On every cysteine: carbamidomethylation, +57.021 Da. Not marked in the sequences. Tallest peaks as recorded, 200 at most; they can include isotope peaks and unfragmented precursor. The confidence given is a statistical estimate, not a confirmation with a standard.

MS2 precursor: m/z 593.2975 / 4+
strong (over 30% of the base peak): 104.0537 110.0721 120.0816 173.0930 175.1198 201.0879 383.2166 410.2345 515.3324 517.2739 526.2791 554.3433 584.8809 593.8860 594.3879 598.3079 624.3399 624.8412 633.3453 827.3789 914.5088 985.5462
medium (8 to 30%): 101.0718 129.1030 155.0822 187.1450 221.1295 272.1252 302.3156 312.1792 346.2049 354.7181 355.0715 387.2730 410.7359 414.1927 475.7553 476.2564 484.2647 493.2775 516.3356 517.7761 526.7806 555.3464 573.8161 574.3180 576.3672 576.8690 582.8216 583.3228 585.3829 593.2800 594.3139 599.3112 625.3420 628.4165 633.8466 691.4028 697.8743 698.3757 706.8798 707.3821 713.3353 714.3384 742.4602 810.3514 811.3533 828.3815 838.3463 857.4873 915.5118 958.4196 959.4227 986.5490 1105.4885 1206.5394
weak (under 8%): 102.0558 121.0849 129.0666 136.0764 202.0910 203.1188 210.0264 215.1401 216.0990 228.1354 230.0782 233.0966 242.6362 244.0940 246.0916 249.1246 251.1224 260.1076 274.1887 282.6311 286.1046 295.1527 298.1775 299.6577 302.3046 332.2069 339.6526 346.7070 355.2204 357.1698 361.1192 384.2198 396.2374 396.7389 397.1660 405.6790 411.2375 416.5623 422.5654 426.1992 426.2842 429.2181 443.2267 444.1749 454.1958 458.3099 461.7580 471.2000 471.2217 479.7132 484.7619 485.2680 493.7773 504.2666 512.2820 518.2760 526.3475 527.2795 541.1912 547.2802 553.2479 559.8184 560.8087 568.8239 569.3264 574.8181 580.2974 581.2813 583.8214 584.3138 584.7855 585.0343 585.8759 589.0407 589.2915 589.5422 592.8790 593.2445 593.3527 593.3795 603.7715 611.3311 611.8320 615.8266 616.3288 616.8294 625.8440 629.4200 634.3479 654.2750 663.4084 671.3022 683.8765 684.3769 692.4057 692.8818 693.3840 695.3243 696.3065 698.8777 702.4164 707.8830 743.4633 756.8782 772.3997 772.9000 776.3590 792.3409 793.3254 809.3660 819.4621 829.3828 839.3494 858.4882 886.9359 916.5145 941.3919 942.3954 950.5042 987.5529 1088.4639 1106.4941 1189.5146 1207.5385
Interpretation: RVLGQHQMTITFMNDNTAHR
Confidence: 99%
Modified residues: none; Precursor mass error: +5.4 ppm; Backbone bonds with an ion: 16 of 19; Protein match: Zona pellucida sperm-binding protein 2 (ZP2, Q9BH10); Residues: 105-124; Protein's organism: Bos taurus
Assignments: 101.0718 is immonium Q | 104.0537 is immonium M | 110.0721 is immonium H | 120.0816 is immonium F | 121.0849 is immonium F isotope | 155.0822 is int TA-H2O | 173.0930 is int TA | 175.1198 is y1 | 187.1450 is int TI-CO | 215.1401 is int TI | 216.0990 is int NT | 221.1295 is int TF-CO | 230.0782 is int ND | 233.0966 is int MT | 242.6362 is y4(2+) | 246.0916 is int MN | 249.1246 is int TF | 260.1076 is int QM | 295.1527 is y2-NH3 | 299.6577 is y5(2+) | 312.1792 is y2 | 346.2049 is b6(2+) | 346.7070 is b6(2+) isotope | 357.1698 is y6(2+) | 361.1192 is int MND | 383.2166 is y3 | 384.2198 is y3 isotope | 397.1660 is int HQM | 405.6790 is y7-NH3(2+) | 410.2345 is b7(2+) | 410.7359 is b7(2+) isotope | 411.2375 is b7(2+) 2nd isotope | 414.1927 is y7(2+) | 422.5654 is b11(3+) | 426.2842 is b4 | 471.2000 is y8-NH3(2+) | 475.7553 is b8(2+) | 476.2564 is b8(2+) isotope | 479.7132 is y8(2+) | 484.2647 is y4 | 485.2680 is y4 isotope | 517.2739 is b9-H2O(2+) | 517.7761 is b9-H2O(2+) isotope | 518.2760 is b9-H2O(2+) 2nd isotope | 526.2791 is b9(2+) | 526.3475 is a5 | 526.7806 is b9(2+) isotope | 527.2795 is b9(2+) 2nd isotope | 553.2479 is y9(2+) | 554.3433 is b5 | 555.3464 is b5 isotope | 573.8161 is b10-H2O(2+) | 574.3180 is b10-H2O(2+) isotope | 574.8181 is b10-H2O(2+) 2nd isotope | 580.2974 is y5-H2O | 581.2813 is y5-NH3 | 582.8216 is b10(2+) | 583.3228 is b10(2+) isotope | 583.8214 is b10(2+) 2nd isotope | 589.0407 is prec-NH3(4+) | 589.2915 is prec-NH3(4+) isotope | 589.5422 is prec-NH3(4+) 2nd isotope | 598.3079 is y5 | 599.3112 is y5 isotope | 603.7715 is y10(2+) | 624.3399 is b11-H2O(2+) | 624.8412 is b11-H2O(2+) isotope | 625.3420 is b11-H2O(2+) 2nd isotope | 625.8440 is b11-H2O(2+) 3rd isotope | 633.3453 is b11(2+) | 633.8466 is b11(2+) isotope | 634.3479 is b11(2+) 2nd isotope | 663.4084 is a6 | 691.4028 is b6 | 692.4057 is b6 isotope | 695.3243 is y6-H2O | 696.3065 is y6-NH3 | 697.8743 is b12-H2O(2+) | 698.3757 is b12-H2O(2+) isotope | 698.8777 is b12-H2O(2+) 2nd isotope | 706.8798 is b12(2+) | 707.3821 is b12(2+) isotope | 707.8830 is b12(2+) 2nd isotope | 713.3353 is y6 | 714.3384 is y6 isotope | 772.3997 is b13(2+) | 772.9000 is b13(2+) isotope | 776.3590 is y13(2+) | 809.3660 is y7-H2O | 810.3514 is y7-NH3 | 811.3533 is y7-NH3 isotope | 819.4621 is b7 | 827.3789 is y7 | 828.3815 is y7 isotope | 829.3828 is y7 2nd isotope | 886.9359 is b15(2+) | 941.3919 is y8-NH3 | 942.3954 is y8-NH3 isotope | 950.5042 is b8 | 958.4196 is y8 | 959.4227 is y8 isotope | 1088.4639 is y9-NH3 | 1105.4885 is y9 | 1106.4941 is y9 isotope | 1189.5146 is y10-NH3 | 1206.5394 is y10 | 1207.5385 is y10 isotope

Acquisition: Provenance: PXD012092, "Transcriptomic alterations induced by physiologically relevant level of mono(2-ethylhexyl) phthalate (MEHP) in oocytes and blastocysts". The sample was prepared from Bos taurus. Sample conditions: material: in vitro matured oocytes (pool of 200). Digestion: trypsin. Tandem mass spectra were obtained on Q Exactive.